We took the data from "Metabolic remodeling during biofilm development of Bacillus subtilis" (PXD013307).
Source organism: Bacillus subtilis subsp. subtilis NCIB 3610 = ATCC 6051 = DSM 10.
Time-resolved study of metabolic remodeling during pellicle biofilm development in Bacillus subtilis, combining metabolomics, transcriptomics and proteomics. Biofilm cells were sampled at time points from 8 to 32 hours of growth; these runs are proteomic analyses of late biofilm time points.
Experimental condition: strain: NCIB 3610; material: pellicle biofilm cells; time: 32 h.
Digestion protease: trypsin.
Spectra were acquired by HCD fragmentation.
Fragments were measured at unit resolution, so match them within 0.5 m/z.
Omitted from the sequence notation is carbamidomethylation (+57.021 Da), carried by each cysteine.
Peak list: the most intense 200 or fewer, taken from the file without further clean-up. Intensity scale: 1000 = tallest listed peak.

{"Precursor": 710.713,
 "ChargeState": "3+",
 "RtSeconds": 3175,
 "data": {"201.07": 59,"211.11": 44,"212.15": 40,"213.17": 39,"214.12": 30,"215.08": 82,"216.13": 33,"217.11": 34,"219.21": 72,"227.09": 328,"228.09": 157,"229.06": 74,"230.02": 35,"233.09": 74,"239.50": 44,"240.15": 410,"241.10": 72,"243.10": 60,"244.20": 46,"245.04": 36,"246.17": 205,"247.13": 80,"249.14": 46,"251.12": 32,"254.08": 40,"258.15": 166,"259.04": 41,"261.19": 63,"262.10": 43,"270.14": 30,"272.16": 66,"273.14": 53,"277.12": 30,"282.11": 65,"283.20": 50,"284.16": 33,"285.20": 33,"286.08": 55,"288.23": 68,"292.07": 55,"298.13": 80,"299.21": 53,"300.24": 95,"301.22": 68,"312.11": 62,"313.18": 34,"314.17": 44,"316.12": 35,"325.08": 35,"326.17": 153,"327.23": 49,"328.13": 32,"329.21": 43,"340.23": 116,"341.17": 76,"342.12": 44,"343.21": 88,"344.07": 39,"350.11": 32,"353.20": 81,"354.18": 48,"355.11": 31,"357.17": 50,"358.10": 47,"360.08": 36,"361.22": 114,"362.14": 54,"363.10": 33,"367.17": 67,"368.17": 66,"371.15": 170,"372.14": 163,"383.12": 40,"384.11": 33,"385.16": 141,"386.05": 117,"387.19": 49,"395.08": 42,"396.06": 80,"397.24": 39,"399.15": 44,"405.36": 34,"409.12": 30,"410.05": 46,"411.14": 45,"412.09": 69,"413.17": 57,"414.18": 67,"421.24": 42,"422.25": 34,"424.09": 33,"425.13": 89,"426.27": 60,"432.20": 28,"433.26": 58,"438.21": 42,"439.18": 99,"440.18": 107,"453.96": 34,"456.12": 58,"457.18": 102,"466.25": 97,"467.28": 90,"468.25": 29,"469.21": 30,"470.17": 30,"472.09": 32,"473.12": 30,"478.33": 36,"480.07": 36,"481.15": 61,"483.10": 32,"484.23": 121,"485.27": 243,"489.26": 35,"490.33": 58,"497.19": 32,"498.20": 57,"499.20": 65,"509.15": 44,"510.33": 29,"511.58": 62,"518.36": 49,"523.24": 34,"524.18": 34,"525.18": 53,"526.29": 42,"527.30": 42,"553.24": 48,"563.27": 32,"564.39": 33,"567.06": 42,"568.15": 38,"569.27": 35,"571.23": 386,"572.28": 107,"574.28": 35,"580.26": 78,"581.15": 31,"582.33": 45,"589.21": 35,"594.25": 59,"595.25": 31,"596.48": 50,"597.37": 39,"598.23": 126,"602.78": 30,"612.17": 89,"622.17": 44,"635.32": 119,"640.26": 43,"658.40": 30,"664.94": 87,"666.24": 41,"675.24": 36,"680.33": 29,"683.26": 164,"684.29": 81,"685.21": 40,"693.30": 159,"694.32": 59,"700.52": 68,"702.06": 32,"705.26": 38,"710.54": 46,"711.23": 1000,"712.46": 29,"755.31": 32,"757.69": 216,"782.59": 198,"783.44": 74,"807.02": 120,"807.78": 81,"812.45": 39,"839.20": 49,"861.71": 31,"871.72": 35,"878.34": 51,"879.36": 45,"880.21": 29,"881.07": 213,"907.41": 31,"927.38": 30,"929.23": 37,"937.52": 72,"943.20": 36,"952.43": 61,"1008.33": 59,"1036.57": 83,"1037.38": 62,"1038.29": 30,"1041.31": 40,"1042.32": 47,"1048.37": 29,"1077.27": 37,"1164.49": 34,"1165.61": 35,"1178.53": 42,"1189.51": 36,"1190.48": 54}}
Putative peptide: GSLLFVDAYQSAGHIPIDVK
Est. probability: 99%
Mods: none
Share of listed intensity explained: 16%
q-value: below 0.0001
Source protein: Uncharacterized aminotransferase YcbU (ycbU, P42253)
Residues: 175-194
Organism: Bacillus subtilis
Ion assignments: 240.15 -> b3-H2O; 246.17 -> y2; 258.15 -> b3; 343.21 -> y3-H2O or a4; 353.20 -> b4-H2O; 361.22 -> y3; 371.15 -> b4; 518.36 -> b5; 571.23 -> y5; 572.28 -> y5 M+1; 757.69 -> y14^2; 807.02 -> y15^2; 943.20 -> b18^2; 1036.57 -> y10; 1037.38 -> y10 M+1